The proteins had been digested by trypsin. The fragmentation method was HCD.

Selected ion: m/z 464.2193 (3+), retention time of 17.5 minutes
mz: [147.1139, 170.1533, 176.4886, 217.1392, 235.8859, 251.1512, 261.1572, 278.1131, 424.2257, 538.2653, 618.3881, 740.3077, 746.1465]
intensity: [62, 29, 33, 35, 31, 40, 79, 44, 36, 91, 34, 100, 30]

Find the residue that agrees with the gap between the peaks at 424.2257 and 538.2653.
The gap amounts to 114.0396; the matching residue is asparagine (N) at residue mass 114.0429.

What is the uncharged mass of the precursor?
1389.636 Da = 3 × (m/z − 1.00728).

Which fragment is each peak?
147.1139 [y1], 217.1392 [a2], 251.1512 [internal-IH], 261.1572 [y2], 278.1131 [internal-NY], 424.2257 [y3], 538.2653 [y4], 740.3077 [b6]

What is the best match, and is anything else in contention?
MIHENDINYNK
Confidence: firm
Other contenders: none found

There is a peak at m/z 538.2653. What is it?
m/z 538.2653 represents y4, namely the last 4 residues (NYNK), charge 1+.

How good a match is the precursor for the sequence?
Error in ppm: +1.0 (calculated m/z 464.2188).

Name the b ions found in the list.
b6.